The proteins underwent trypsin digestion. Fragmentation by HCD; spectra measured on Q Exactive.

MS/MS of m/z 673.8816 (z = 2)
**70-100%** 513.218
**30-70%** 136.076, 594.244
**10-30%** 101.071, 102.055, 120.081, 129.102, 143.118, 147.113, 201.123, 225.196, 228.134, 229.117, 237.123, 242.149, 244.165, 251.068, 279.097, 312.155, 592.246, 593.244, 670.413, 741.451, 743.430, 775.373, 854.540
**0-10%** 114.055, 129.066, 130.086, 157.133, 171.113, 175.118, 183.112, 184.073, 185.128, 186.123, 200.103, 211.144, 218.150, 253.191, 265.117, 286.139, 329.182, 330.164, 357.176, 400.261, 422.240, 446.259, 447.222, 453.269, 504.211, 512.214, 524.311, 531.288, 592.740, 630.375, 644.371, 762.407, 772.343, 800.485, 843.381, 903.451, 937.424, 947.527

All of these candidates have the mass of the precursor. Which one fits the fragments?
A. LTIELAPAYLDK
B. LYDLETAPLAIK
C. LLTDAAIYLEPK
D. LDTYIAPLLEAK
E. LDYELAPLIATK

D

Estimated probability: 99%
Fragment matches: 102.055 E immonium | 129.102 y1-H2O+ | 130.086 y1-NH3+ | 136.076 Y immonium | 147.113 y1+ | 201.123 a2+ | 218.150 y2+ | 229.117 b2+ | 312.155 b3-H2O+ | 329.182 y3-H2O+ | 330.164 b3+ | 453.269 PLLE internal | 670.413 y6+ | 741.451 y7+ | 854.540 y8+